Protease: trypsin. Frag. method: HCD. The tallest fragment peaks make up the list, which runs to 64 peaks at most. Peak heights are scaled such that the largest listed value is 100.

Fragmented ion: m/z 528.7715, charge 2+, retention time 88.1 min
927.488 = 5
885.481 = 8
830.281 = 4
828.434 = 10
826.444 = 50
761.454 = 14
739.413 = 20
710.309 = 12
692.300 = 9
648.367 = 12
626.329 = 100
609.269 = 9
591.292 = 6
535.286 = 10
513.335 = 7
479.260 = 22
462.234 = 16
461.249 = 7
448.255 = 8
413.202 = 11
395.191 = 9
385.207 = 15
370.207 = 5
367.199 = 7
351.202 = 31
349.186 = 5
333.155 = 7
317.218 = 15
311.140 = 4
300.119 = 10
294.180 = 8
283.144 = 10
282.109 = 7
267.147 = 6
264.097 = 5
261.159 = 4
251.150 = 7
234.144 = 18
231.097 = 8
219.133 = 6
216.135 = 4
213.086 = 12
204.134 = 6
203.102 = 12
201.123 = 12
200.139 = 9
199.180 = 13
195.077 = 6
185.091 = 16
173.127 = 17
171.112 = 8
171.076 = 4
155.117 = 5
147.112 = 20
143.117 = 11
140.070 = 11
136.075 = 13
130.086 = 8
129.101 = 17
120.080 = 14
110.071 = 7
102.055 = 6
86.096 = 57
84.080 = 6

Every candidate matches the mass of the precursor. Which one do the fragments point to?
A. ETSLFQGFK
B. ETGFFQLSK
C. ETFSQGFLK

A. Tally of matched b and y ions: 10 for A, 6 for B and 4 for C.

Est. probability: 99%
Peak identities: 147.112 -> y1 | 294.180 -> y2 | 351.202 -> y3 | 479.260 -> y4 | 626.329 -> y5 | 739.413 -> y6 | 370.207 -> y6++ | 826.444 -> y7 | 927.488 -> y8 | 231.097 -> b2 | 129.101 -> y1-H2O | 130.086 -> y1-NH3 | 461.249 -> y4-H2O | 462.234 -> y4-NH3 | 213.086 -> b2-H2O | 300.119 -> b3-H2O | 413.202 -> b4-H2O | 102.055 -> a1 | 203.102 -> a2 | 173.127 -> SL-CO internal | 201.123 -> SL internal | 261.159 -> LF internal | 333.155 -> FQG internal | 84.080 -> imm. K-NH3 | 86.096 -> imm. L/I | 120.080 -> imm. F